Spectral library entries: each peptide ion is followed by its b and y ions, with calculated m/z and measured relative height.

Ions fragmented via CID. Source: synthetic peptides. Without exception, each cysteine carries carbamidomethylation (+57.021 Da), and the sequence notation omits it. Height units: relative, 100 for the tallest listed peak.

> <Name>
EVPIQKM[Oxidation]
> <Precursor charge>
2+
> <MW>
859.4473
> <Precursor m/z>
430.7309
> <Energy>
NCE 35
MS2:
316.675|100 "y5^2",
632.344|40 "y5",
422.207|26 "y3",
229.118|15 "b2",
294.148|6 "y2",
348.208|5 "b6^2",
166.053|3 "y1",
535.291|1 "y4",
695.409|1 "b6"

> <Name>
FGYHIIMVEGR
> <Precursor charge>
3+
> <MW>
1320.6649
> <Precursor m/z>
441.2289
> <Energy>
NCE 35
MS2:
591.292|100 "y5",
460.251|96 "y4",
361.183|84 "y3",
587.805|83 "y10^2",
431.718|79 "b7^2",
352.692|51 "y6^2",
559.295|43 "y9^2",
366.197|39 "b6^2",
731.388|30 "b6",
232.140|27 "y2",
296.150|24 "y5^2",
862.428|24 "b7",
618.303|23 "b5",
230.629|18 "y4^2",
481.252|14 "b8^2",
505.219|13 "b4",
704.376|12 "y6",
409.234|10 "y7^2",
545.773|10 "b9^2",
309.655|8 "b5^2",
205.097|6 "b2",
477.763|6 "y8^2",
817.460|4 "y7",
175.119|3 "y1",
574.284|3 "b10^2",
961.496|3 "b8",
368.160|2 "b3",
253.113|1 "b4^2"

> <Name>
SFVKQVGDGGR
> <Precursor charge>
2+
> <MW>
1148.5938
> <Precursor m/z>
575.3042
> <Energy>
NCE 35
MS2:
688.337|100 "y7",
560.279|70 "y6",
289.162|68 "y3",
461.210|66 "y5",
458.254|50 "y9^2",
689.398|49 "b6",
816.432|48 "y8",
861.446|44 "b8",
408.720|43 "y8^2",
235.108|28 "b2",
590.330|22 "b5",
462.271|16 "b4",
334.176|15 "b3",
404.189|15 "y4",
915.501|15 "y9",
531.788|8 "y10^2",
746.420|6 "b7",
175.119|2 "y1",
232.140|2 "y2",
373.713|2 "b7^2",
918.468|2 "b9",
975.489|2 "b10",
344.672|1 "y7^2",
488.248|1 "b10^2"

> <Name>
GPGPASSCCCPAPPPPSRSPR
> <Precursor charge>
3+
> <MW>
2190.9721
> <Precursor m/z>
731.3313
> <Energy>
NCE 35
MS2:
1019.456|100 "y19^2",
906.901|78 "y16^2",
863.385|65 "y15^2",
990.945|46 "y18^2",
942.419|31 "y17^2",
819.869|23 "y14^2",
495.778|22 "y9^2",
579.823|15 "y11^2",
714.288|12 "b8",
447.251|9 "y8^2",
659.838|8 "y12^2",
380.193|6 "b5",
398.725|6 "y7^2",
699.390|6 "y6",
1202.439|5 "b12",
739.853|4 "y13^2",
531.296|3 "y10^2",
350.198|2 "y6^2",
467.225|2 "b6",
874.318|2 "b9",
893.495|2 "y8",
796.442|1 "y7",
1034.349|1 "b10",
1396.544|1 "b14"

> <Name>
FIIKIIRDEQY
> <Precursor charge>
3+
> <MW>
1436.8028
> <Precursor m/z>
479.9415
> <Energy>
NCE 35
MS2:
628.872|100 "b10^2",
589.332|56 "y9^2",
468.743|26 "y7^2",
261.160|23 "b2",
182.081|18 "y1",
564.842|11 "b9^2",
500.321|7 "b8^2",
645.874|7 "y10^2",
442.808|4 "b7^2",
532.790|3 "y8^2",
374.244|2 "b3",
615.423|2 "b5",
310.140|1 "y2"

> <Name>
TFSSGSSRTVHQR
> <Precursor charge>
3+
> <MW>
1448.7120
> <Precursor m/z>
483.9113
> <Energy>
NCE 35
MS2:
601.305|100 "y11^2",
249.123|10 "b2",
557.789|10 "y10^2",
514.273|4 "y9^2",
674.839|3 "y12^2",
640.353|2 "y5",
440.236|1 "y3"

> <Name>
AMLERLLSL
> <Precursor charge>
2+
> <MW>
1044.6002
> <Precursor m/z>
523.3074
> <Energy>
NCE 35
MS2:
827.481|100 "b7",
457.760|54 "b8^2",
219.134|46 "y2",
445.302|32 "y4",
843.530|27 "y7",
422.269|22 "y7^2",
914.513|20 "b8",
601.313|19 "b5",
714.397|13 "b6",
730.446|12 "y6",
203.085|9 "b2",
414.244|7 "b7^2",
332.218|6 "y3",
487.789|6 "y8^2",
316.169|5 "b3",
357.702|2 "b6^2",
365.727|2 "y6^2",
301.160|1 "b5^2"

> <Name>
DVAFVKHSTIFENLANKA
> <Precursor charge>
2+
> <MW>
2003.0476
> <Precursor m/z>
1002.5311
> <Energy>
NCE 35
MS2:
958.007|100 "b17^2",
1344.691|90 "y12",
945.018|53 "y17^2",
1207.632|44 "y11",
893.960|43 "b16^2",
906.468|36 "y8",
1098.594|35 "b10",
985.510|34 "b9",
1472.786|27 "y13",
1374.705|24 "b12",
433.208|23 "b4",
895.483|21 "y16^2",
859.965|18 "y15^2",
884.462|18 "b8",
532.277|17 "b5",
1120.600|17 "y10",
1601.832|16 "b14",
1672.869|16 "b15",
630.357|15 "y6",
1245.663|15 "b11",
786.431|13 "y14^2",
736.896|12 "y13^2",
759.400|11 "y7",
801.420|11 "b14^2",
1488.748|10 "b13",
1019.552|9 "y9",
836.938|8 "b15^2",
403.230|7 "y4",
516.314|6 "y5",
672.849|6 "y12^2",
744.878|6 "b13^2",
1571.854|6 "y14",
332.193|5 "y3",
1786.912|5 "b16",
286.140|4 "b3",
797.430|4 "b7",
660.372|3 "b6",
549.801|2 "b10^2",
687.856|2 "b12^2"

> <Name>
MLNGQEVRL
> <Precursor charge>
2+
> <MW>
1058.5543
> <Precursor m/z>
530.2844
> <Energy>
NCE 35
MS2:
464.737|100 "b8^2",
815.437|57 "y7",
245.132|21 "b2",
701.394|19 "y6",
288.203|18 "y2",
516.314|18 "y4",
408.222|17 "y7^2",
387.271|12 "y3",
928.467|9 "b8",
359.175|8 "b3",
644.373|6 "y5",
772.366|6 "b7",
416.196|5 "b4",
673.297|5 "b6",
351.201|3 "y6^2",
544.255|2 "b5"

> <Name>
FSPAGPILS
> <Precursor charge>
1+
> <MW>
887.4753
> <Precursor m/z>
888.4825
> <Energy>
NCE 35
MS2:
654.382|100 "y7",
783.440|88 "b8",
741.414|39 "y8",
670.356|18 "b7",
429.271|9 "y4",
486.292|8 "y5",
557.329|6 "y6",
460.219|2 "b5"

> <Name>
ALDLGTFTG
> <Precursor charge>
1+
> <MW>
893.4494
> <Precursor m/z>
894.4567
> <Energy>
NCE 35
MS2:
718.377|100 "b7",
819.425|93 "b8",
571.309|26 "b6",
595.309|21 "y6",
710.336|12 "y7",
482.225|7 "y5",
470.261|5 "b5",
300.155|2 "b3",
425.203|2 "y4",
413.239|1 "b4"